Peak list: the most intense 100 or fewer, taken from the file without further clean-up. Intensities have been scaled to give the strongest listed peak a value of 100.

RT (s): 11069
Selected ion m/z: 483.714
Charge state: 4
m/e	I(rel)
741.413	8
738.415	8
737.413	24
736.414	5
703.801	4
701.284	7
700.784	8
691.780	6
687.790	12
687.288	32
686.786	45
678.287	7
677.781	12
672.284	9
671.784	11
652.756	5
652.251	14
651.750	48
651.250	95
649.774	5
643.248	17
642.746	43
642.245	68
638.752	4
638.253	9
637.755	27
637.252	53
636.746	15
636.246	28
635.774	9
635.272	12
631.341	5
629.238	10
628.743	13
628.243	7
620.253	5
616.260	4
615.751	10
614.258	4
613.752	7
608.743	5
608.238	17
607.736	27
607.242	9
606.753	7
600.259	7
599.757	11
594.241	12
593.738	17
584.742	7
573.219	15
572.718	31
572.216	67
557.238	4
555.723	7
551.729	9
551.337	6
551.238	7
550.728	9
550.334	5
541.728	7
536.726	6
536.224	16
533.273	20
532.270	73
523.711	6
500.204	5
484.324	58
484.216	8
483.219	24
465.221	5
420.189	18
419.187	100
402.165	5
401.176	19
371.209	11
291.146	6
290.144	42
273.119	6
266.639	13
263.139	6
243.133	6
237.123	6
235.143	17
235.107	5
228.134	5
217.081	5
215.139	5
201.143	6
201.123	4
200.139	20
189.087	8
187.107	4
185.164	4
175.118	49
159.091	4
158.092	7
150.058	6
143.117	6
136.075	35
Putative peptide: YVTYSAFTGDASVLEDR with a potassium ion in place of a proton (+37.956 Da); the site is not settled
Reliability: probable
Other possibilities: none
Measured neutral mass: 1930.827 Da
Assigned peaks:
419.19,y3
532.27,y4
175.12,y1
290.14,y2
136.08,imm. Y
533.27,y4+i
401.18,y3-18
420.19,y3+i
235.14,a2
266.64,y4(2+)
615.75,y11-17(2+)
550.73,y10(2+)
158.09,y1-17
541.73,y10-18(2+)
273.12,y2-17
263.14,b2
291.15,y2+i
500.20,y9(2+)
402.17,y3-17
631.34,y5

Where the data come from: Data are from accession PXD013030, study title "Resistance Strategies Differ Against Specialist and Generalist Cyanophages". Recorded for this sample: organism: Synechococcus; treatment: cyanophage infection. enzyme=trypsin. Fragment spectra were generated by HCD and measured on Q Exactive.